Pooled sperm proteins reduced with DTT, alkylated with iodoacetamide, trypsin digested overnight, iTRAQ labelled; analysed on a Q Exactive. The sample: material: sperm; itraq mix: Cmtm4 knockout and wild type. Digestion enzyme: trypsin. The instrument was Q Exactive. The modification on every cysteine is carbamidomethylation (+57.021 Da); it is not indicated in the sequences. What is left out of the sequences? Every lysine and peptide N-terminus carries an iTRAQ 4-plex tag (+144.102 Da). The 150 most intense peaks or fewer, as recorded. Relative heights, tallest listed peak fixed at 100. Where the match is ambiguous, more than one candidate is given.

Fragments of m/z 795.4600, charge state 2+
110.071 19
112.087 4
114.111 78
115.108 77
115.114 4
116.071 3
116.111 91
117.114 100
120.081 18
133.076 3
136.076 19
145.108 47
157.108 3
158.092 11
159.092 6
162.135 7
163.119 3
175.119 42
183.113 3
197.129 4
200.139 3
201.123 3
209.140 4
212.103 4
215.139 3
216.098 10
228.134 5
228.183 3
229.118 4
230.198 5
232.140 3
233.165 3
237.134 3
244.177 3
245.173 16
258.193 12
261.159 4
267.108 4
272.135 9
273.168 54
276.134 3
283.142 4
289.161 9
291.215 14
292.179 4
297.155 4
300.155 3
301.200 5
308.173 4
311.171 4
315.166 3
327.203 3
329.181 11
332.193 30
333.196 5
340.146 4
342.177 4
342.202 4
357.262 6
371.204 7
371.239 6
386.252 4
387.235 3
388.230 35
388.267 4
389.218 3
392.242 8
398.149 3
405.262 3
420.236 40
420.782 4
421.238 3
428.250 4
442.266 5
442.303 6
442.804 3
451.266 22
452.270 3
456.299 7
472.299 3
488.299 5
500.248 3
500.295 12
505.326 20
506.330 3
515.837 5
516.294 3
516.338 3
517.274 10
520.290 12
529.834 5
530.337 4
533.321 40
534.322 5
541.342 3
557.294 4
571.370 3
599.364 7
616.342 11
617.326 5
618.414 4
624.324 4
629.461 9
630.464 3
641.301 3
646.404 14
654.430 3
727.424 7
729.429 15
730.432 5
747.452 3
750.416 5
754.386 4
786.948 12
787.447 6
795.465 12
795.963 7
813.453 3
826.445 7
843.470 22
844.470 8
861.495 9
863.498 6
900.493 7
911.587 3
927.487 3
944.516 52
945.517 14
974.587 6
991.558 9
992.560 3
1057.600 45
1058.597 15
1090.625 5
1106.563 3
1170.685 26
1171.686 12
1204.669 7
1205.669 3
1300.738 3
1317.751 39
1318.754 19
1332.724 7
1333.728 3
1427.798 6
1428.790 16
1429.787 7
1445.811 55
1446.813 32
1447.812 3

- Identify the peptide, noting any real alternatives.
  QFLLTNLVEVGGR (99%)

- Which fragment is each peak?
  175.119,y1
232.140,y2
289.161,y3
388.230,y4
517.274,y5
616.342,y6
729.429,y7
843.470,y8
944.516,y9
1057.600,y10
1170.685,y11
1317.751,y12
273.168,b1
420.236,b2
533.321,b3
646.404,b4
747.452,b5
861.495,b6
974.587,b7
157.108,y1-H2O
158.092,y1-NH3
272.135,y3-NH3
371.204,y4-NH3
500.248,y5-NH3
826.445,y8-NH3
927.487,y9-NH3
1300.738,y12-NH3
516.294,b3-NH3
245.173,a1
392.242,a2
505.326,a3
618.414,a4
786.948,prec-NH3(2+)
795.465,prec(2+)
197.129,int LT-H2O
200.139,int NL-CO
201.123,int VE-CO
215.139,int LT
216.098,int TN
228.134,int NL
229.118,int VE
233.165,int FL-CO
261.159,int FL
311.171,int LTN-H2O
327.203,int NLV
329.181,int LTN
342.202,int LVE
428.250,int TNLV
442.266,int LLTN
112.087,immonium R-NH3
120.081,immonium F
145.108,intact tag
114.111,reporter ion
115.108,reporter ion
115.114,reporter ion
116.111,reporter ion
117.114,reporter ion
421.238,b2 iso1
506.330,a3 iso1
534.322,b3 iso1
730.432,y7 iso1
787.447,prec-NH3(2+) iso1
795.963,prec(2+) iso1
844.470,y8 iso1
945.517,y9 iso1
1058.597,y10 iso1
1171.686,y11 iso1
1318.754,y12 iso1

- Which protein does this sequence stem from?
  sn-1-specific diacylglycerol lipase ABHD11 (Abhd11, Q8K4F5), residues 209 to 221.

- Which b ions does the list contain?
  b1, b2, b3, b4, b5, b6 and b7.

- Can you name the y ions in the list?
  y1, y2, y3, y4, y5, y6, y7, y8, y9, y10, y11 and y12.

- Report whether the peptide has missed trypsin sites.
  No site was missed.